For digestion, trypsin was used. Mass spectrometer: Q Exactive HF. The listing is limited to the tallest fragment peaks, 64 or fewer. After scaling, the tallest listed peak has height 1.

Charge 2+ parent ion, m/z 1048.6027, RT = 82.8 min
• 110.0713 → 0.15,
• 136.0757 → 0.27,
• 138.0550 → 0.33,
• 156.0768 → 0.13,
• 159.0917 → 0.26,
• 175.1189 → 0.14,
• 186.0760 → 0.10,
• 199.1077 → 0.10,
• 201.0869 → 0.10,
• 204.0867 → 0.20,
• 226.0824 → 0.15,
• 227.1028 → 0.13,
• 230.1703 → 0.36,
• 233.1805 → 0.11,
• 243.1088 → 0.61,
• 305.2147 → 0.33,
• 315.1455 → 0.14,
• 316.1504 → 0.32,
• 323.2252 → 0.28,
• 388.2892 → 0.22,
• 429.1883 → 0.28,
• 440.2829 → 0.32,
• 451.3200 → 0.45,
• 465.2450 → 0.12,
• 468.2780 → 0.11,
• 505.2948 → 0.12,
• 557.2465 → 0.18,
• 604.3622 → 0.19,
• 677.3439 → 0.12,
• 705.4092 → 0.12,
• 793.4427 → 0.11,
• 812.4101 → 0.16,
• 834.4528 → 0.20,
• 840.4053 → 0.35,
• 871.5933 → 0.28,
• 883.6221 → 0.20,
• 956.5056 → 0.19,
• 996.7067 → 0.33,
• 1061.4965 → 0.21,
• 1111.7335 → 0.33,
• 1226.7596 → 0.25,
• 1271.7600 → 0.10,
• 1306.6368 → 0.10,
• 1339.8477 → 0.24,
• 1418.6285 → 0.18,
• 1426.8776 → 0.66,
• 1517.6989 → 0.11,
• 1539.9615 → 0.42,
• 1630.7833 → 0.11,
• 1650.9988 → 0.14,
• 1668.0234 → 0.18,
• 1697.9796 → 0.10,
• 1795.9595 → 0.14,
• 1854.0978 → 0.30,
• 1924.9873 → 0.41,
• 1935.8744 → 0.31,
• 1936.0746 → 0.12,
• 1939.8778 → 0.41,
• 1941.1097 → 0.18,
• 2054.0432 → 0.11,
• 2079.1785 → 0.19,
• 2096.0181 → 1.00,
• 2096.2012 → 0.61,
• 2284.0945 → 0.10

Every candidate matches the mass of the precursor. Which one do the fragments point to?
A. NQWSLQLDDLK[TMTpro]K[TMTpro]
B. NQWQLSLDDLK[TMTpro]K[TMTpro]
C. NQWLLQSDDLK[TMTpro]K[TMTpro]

(B)
How many b and y ions does each candidate match? 10 for A, 13 for B and 9 for C.

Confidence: 99%
Peak identities:
m/z 451.32: y1
m/z 883.62: y2
m/z 996.71: y3
m/z 1111.73: y4
m/z 1226.76: y5
m/z 1339.85: y6
m/z 1426.88: y7
m/z 1539.96: y8
m/z 1668.02: y9
m/z 1854.10: y10
m/z 243.11: b2
m/z 429.19: b3
m/z 557.25: b4
m/z 1651.00: y9-NH3
m/z 226.08: b2-NH3
m/z 2096.20: parent
m/z 316.15: internal SLD
m/z 159.09: imm W
m/z 305.21: tag ion